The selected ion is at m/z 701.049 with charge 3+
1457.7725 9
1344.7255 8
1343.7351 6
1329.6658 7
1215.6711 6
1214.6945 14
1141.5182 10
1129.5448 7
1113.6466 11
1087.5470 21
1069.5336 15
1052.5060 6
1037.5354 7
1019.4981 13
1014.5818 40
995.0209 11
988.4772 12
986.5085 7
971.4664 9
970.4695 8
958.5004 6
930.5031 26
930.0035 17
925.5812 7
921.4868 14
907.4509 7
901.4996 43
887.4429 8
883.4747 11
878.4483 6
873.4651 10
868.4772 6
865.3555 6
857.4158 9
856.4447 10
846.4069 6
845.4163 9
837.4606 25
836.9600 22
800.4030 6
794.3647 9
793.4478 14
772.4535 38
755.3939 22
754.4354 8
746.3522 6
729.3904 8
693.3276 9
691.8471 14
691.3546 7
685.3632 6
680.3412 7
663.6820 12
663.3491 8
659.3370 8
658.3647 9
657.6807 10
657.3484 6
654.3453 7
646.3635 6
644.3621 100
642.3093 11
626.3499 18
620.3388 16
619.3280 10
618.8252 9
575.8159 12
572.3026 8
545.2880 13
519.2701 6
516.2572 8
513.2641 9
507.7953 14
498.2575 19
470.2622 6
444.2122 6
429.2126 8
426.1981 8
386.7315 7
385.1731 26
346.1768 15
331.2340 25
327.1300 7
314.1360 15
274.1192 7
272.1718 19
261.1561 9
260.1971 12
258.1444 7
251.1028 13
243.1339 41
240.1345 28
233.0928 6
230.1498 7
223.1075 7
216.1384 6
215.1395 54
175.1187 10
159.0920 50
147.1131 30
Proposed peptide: IEWSKNETVIEKPTDALK
Certainty: confident, 99%
Modified residues: none; Chemical formula: C94H153N23O31; Calculated monoisotopic mass: 2100.1103 Da; Matched intensity: 66%; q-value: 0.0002; Stretches of unproven order: K5-N6, P13-D15
Assignments: y_6 at 644.36, a_2 at 215.14, immonium W at 159.09, y_8 at 901.50, b_2 at 243.13, y_9 at 1014.58, y_7 at 772.45, y_1 at 147.11, internal EK-H2O at 240.13, internal PTDA at 385.17, y_16^2 isotope at 930.50, y_15^2 isotope at 837.46, y_3 at 331.23, y_15^2 at 836.96, b_9 at 1087.55, internal PTDAL at 498.26, y_6-H2O at 626.35, y_16^2 at 930.00, y_16^3 at 620.34, internal PTD at 314.14, b_9-H2O at 1069.53, y_14^2 at 793.45, y_16-NH3^2 at 921.49, y_9^2 at 507.80, y_11 at 1214.69, y_17^3 isotope at 663.68, y_2 at 260.20, b_8 at 988.48, y_8-H2O at 883.47, y_10 at 1113.65, b_8-H2O isotope at 971.47, b_12 at 1457.77, b_8-H2O at 970.47, b_7 at 887.44, y_7-H2O at 754.44, b_12^2 at 729.39, y_17^3 at 663.35, internal WSKN at 516.26, b_3 at 429.21, internal EK at 258.14, internal WS at 274.12, b_11 at 1329.67, y_7^2 at 386.73, internal EK-CO at 230.15, b_7^2 at 444.21, y_12 at 1343.74

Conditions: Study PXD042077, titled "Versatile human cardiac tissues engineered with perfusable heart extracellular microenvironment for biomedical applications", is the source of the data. The material is from Sus scrofa domesticus. The protease here was trypsin. For these measurements the instrument was Q Exactive HF and fragmentation was done by HCD.